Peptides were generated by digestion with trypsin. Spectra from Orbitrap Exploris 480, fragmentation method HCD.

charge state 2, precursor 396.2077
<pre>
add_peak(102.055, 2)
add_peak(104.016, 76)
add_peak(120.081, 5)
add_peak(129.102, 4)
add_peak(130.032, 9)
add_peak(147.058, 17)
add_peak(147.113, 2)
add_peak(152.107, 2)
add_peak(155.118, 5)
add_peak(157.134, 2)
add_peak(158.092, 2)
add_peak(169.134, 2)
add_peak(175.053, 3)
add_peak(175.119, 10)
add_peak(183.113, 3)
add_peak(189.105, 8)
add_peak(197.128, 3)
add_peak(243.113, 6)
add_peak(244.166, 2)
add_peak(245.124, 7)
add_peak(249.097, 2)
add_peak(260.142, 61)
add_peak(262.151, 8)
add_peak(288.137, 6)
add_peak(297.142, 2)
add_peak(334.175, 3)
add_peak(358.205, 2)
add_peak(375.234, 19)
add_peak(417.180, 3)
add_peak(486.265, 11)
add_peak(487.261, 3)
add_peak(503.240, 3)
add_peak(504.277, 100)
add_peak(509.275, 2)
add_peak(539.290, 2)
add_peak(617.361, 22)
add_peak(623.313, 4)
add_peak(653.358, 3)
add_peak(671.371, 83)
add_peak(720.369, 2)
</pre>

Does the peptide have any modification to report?
Negative.

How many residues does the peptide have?
A total of 7 residues.

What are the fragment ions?
175.119: y1 +R, 504.277: y4 +TVE, 617.361: y5 +I, 720.369: y6 +C, 175.053: b2 +AC, 288.137: b3 +I, 158.092: y1-NH3, 486.265: y4-H2O, 147.058: a2, 260.142: a3, 102.055: Imm-E

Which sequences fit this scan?
ACITVER (prob. 95%)